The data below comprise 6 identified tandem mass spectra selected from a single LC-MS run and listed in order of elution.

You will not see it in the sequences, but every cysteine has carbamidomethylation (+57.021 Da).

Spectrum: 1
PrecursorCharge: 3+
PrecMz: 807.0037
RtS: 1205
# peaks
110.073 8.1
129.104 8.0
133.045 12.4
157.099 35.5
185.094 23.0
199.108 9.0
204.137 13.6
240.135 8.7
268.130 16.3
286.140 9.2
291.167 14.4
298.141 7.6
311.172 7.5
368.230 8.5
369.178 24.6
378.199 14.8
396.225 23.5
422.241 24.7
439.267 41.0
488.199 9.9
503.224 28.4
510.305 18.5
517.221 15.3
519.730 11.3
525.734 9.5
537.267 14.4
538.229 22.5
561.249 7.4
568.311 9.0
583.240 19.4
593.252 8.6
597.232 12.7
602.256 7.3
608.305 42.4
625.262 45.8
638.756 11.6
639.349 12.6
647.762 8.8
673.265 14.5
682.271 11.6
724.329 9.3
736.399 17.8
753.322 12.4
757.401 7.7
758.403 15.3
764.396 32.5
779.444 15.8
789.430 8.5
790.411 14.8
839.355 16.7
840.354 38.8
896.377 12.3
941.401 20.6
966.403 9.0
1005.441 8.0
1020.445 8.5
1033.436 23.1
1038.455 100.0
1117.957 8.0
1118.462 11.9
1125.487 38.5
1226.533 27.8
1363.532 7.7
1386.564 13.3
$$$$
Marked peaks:
  204.137 y2 +GK
  291.167 y3 +S
  378.199 y4 +S
  538.229 y5 +C
  753.322 y7 +QS
  840.354 y8 +S
  941.401 y9 +T
  1038.455 y10 +P
  519.730 y10++
  1125.487 y11 +S
  1226.533 y12 +T
  1386.564 y13 +C
  966.403 y18++
  1117.957 y21++ +TSD
  185.094 b2 +SP
  286.140 b3 +T
  488.199 b5 +SD
  625.262 b6 +H
  724.329 b7 +V
  839.355 b8 +N[+0.9840]
  896.377 b9 +G
  1033.436 b10 +H
  517.221 b10++
  597.232 b11++ +C
  647.762 b12++ +T
  129.104 y1-H2O
  1020.445 y10-H2O
  268.130 b3-H2O
  638.756 b12-H2O++
  1363.532 b13-H2O
  682.271 b13-H2O++
  157.099 a2
  1005.441 a10
  199.108 internal PT
  110.073 imm(H)
  133.045 imm(C(cam))
  1118.462 y21++ iso1
Putative peptide: SPTSDHVN[+0.9840]GHCTSPTSQSCSSGK
Chance of being right: 0.99
PTMs: deamidation on N8
Formula: C93H147N31O41S2
Calculated monoisotopic mass: 2417.9812 Da
Precursor neutral mass: 2417.989 Da
Residues whose order the peaks leave open: S1-P2, S4-D5, Q17-S18, G22-K23

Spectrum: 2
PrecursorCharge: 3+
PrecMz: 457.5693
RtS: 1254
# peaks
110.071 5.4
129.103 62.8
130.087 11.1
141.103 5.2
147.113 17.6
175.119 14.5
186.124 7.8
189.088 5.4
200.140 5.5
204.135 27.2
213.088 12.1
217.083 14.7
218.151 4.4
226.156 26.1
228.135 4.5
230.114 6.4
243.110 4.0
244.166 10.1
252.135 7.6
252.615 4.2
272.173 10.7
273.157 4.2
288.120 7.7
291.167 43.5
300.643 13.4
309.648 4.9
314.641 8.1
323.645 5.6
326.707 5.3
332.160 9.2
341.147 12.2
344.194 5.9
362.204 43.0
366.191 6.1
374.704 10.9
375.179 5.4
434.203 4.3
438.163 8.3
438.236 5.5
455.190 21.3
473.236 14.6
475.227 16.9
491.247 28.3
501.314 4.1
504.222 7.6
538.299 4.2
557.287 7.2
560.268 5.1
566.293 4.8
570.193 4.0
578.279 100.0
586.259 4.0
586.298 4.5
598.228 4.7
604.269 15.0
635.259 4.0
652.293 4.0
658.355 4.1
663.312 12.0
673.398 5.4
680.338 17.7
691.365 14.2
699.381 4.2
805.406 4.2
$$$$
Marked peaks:
  147.113 y1 +K
  204.135 y2 +G
  291.167 y3 +S
  362.204 y4 +A
  491.247 y5 +E
  578.279 y6 +S
  691.365 y7 +L
  805.406 y8 +N
  226.156 b2 +PK
  438.236 b4 +PN[+0.9840]
  566.293 b5 +Q
  680.338 b6 +N
  129.103 y1-H2O
  130.087 y1-NH3
  186.124 y2-H2O
  273.157 y3-H2O
  344.194 y4-H2O
  473.236 y5-H2O
  560.268 y6-H2O
  663.312 b6-NH3
  332.160 b6-NH3++
  538.299 a5
  189.088 internal SE-CO
  200.140 internal NL-CO
  213.088 internal PN[+0.9840]
  217.083 internal SE
  228.135 internal NL
  243.110 internal QN
  288.120 internal SEA
  341.147 internal PN[+0.9840]Q
  455.190 internal PN[+0.9840]QN
Putative peptide: PKPN[+0.9840]QNLSEASGK
Chance of being right: 0.95
PTMs: deamidation on N4
Formula: C57H95N17O22
Calculated monoisotopic mass: 1369.6838 Da
Precursor neutral mass: 1369.686 Da
Residues whose order the peaks leave open: P1-K2, P3-N4

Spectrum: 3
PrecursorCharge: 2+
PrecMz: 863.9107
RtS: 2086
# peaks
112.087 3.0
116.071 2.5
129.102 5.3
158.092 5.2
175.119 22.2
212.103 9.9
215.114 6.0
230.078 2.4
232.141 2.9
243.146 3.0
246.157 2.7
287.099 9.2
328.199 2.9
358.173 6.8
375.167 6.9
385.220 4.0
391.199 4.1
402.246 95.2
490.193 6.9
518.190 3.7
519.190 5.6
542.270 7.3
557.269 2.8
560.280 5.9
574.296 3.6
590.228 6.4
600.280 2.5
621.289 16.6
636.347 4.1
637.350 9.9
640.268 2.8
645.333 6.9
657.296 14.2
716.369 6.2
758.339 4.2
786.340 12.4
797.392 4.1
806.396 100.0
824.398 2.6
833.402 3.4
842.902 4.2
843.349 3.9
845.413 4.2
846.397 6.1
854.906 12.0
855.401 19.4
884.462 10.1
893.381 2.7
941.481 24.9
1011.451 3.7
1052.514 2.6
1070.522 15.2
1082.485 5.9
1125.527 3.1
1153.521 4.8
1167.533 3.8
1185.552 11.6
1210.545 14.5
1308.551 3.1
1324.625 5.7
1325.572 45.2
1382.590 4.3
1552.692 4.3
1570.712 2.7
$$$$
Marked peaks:
  175.119 y1 +R
  232.141 y2 +G
  402.246 y4 +GL
  574.296 y6 +GD
  645.333 y7 +A
  716.369 y8 +A
  884.462 y10 +PA
  941.481 y11 +G
  1070.522 y12 +E
  1185.552 y13 +D
  806.396 y18++
  230.078 b3 +DGG
  287.099 b4 +G
  542.270 b6 +VR
  657.296 b7 +D
  786.340 b8 +E
  1011.451 b11 +GPA
  1082.485 b12 +A
  1153.521 b13 +A
  1210.545 b14 +G
  1325.572 b15 +D
  1382.590 b16 +G
  1552.692 b18 +LG
  158.092 y1-NH3
  215.114 y2-NH3
  328.199 y3-NH3
  385.220 y4-NH3
  557.269 y6-NH3
  1052.514 y12-H2O
  1167.533 y13-H2O
  1324.625 y14-NH3
  797.392 y18-H2O++
  640.268 b7-NH3
  1308.551 b15-NH3
  758.339 a8
  1125.527 a13
  854.906 precursor-H2O++
  855.401 precursor-NH3++
  112.087 imm(R-NH3)
Putative peptide: DGGGVRDEGPAAAGDGLGR
Chance of being right: 0.99
PTMs: none
Formula: C68H111N25O28
Calculated monoisotopic mass: 1725.8030 Da
Precursor neutral mass: 1725.807 Da
Residues whose order the peaks leave open: V5-R6, P10-A11

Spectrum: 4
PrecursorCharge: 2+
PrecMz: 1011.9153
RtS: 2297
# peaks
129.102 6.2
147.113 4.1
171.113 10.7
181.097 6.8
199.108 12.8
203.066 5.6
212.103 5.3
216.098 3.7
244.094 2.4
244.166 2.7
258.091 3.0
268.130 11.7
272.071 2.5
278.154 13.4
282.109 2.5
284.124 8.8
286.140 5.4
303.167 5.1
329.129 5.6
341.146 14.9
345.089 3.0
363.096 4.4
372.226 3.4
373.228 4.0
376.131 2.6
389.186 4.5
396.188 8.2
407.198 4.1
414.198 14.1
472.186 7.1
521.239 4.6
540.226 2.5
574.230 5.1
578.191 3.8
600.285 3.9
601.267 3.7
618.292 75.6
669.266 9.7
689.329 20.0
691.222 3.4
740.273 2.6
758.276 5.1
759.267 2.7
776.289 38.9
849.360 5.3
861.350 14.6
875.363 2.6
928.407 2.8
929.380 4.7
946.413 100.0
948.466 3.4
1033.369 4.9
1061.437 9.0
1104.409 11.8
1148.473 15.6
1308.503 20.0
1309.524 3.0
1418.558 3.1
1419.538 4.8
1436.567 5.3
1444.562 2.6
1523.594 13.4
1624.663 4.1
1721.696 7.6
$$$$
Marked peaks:
  147.113 y1 +K
  278.154 y2 +M
  407.198 y3 +E
  521.239 y4 +N
  618.292 y5 +P
  689.329 y6 +A
  849.360 y7 +C
  946.413 y8 +P
  1061.437 y9 +D
  1148.473 y10 +S
  1308.503 y11 +C
  1436.567 y12 +Q
  1523.594 y13 +S
  1721.696 y15 +PT
  861.350 y15++
  203.066 b2 +N[+0.9840]S
  875.363 b8
  129.102 y1-H2O
  389.186 y3-H2O
  600.285 y5-H2O
  601.267 y5-NH3
  928.407 y8-H2O
  929.380 y8-NH3
  1418.558 y12-H2O
  1419.538 y12-NH3
  284.124 b3-H2O
  171.113 internal PT-CO
  181.097 internal PT-H2O
  199.108 internal PT
  212.103 internal PN
  216.098 internal SQ
  244.094 internal NE
  258.091 internal PC
  268.130 internal PTS-H2O
  286.140 internal PTS
  329.129 internal PCA
  341.146 internal PNE
  345.089 internal CSD-H2O
  363.096 internal CSD
  376.131 internal SQC
  414.198 internal PTSQ
  472.186 internal PNEM
  540.226 internal PCAPN
  574.230 internal PTSQC
  669.266 internal PCAPNE
Putative peptide: N[+0.9840]SVPTSQCSDPCAPNEMK
Chance of being right: 0.99
PTMs: deamidation on N1
Formula: C79H127N23O33S3
Calculated monoisotopic mass: 2021.8129 Da
Precursor neutral mass: 2021.816 Da
Residues whose order the peaks leave open: N1-S2, P4-T5

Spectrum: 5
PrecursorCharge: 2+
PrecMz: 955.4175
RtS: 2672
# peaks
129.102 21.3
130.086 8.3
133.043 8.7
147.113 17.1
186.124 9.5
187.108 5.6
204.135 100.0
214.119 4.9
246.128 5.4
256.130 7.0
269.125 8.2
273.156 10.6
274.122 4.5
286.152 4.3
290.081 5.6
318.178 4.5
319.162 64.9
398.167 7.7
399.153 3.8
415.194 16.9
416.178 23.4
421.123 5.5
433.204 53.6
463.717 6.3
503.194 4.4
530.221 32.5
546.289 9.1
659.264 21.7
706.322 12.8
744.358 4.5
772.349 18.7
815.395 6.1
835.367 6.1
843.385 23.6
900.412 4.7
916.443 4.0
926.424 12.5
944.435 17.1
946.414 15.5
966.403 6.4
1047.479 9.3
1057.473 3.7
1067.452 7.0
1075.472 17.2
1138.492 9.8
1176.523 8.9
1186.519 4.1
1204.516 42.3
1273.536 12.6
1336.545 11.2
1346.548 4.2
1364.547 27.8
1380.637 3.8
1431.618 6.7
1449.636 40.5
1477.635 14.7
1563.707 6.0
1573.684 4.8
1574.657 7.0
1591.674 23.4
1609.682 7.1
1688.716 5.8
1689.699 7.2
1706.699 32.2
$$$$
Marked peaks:
  147.113 y1 +K
  204.135 y2 +G
  319.162 y3 +N[+0.9840]
  433.204 y4 +N
  546.289 y5 +I
  706.322 y6 +C
  835.367 y7 +E
  966.403 y8 +M
  1067.452 y9 +T
  1138.492 y10 +A
  286.152 b2 +ER
  415.194 b3 +E
  530.221 b4 +D
  659.264 b5 +E
  772.349 b6 +I
  843.385 b7 +A
  944.435 b8 +T
  1075.472 b9 +M
  1204.516 b10 +E
  1364.547 b11 +C
  1477.635 b12 +I
  1591.674 b13 +N
  1706.699 b14 +N[+0.9840]
  129.102 y1-H2O
  130.086 y1-NH3
  186.124 y2-H2O
  187.108 y2-NH3
  416.178 y4-NH3
  269.125 b2-NH3
  398.167 b3-NH3
  926.424 b8-H2O
  463.717 b8-H2O++
  1057.473 b9-H2O
  1346.548 b11-H2O
  1574.657 b13-NH3
  744.358 a6
  815.395 a7
  916.443 a8
  1047.479 a9
  1176.523 a10
  1336.545 a11
  1449.636 a12
  946.414 precursor-H2O++
  246.128 internal CI-CO
  274.122 internal CI
  290.081 internal EC
  421.123 internal MEC
  503.194 internal CINN[+0.9840]
  133.043 imm(C(cam))
Putative peptide: EREDEIATMECINN[+0.9840]GK
Chance of being right: 0.99
PTMs: deamidation on N14
Formula: C75H124N22O32S2
Calculated monoisotopic mass: 1908.8193 Da
Precursor neutral mass: 1908.820 Da
Residues whose order the peaks leave open: E1-R2

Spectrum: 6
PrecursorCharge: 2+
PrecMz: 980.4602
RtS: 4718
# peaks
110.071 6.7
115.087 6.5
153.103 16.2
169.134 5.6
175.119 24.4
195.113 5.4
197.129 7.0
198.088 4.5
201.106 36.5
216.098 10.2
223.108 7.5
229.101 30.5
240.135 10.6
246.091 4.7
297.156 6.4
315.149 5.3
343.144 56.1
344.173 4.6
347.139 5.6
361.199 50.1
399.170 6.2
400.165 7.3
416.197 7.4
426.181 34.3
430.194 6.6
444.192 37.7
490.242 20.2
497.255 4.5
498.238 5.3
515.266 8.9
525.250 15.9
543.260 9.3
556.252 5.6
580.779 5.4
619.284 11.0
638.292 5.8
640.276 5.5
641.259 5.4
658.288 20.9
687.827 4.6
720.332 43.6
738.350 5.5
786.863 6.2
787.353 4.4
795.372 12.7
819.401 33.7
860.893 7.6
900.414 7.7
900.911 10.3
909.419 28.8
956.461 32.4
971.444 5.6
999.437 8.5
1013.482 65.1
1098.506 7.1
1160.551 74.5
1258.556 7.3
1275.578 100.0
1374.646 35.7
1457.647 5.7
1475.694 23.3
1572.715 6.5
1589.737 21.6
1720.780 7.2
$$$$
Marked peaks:
  175.119 y1 +R
  361.199 y2 +W
  490.242 y3 +E
  619.284 y4 +E
  720.332 y5 +T
  819.401 y6 +V
  956.461 y7 +H
  1013.482 y8 +G
  1160.551 y9 +F
  580.779 y9++
  1275.578 y10 +D
  638.292 y10++
  1374.646 y11 +V
  687.827 y11++
  1475.694 y12 +T
  738.350 y12++
  1589.737 y13 +N
  795.372 y13++
  1720.780 y14 +M
  860.893 y14++
  909.419 y15++ +P
  240.135 b2 +[+43.0058]-VP
  344.173 y2-NH3
  498.238 y8-H2O++
  1258.556 y10-NH3
  1572.715 y13-NH3
  786.863 y13-NH3++
  900.414 y15-H2O++
  900.911 y15-NH3++
  115.087 a1
  971.444 precursor-H2O++
  198.088 internal NT-H2O
  201.106 internal PM-CO
  216.098 internal NT
  229.101 internal PM
  246.091 internal MN
  343.144 internal PMN
  347.139 internal MNT
  430.194 internal NTVD
  444.192 internal PMNT
  543.260 internal PMNTV
  658.288 internal PMNTVD
  110.071 imm(H)
Putative peptide: [+43.0058]-VPMNTVDFGHVTEEWR
Chance of being right: 0.99
PTMs: carbamylation on the N-terminus
Formula: C86H126N24O27S
Calculated monoisotopic mass: 1958.8945 Da
Precursor neutral mass: 1958.906 Da
Residues whose order the peaks leave open: none

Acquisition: The analysed material came from Homo sapiens. The sample: clinical group: histologically normal; time: adult; material: frontal cortex; extract: basic reversed-phase peptide fractionation; method: basic reversed-phase fractionation, LTQ Orbitrap Elite; fraction: 12. Peptides were generated by digestion with trypsin. Fragmentation: HCD.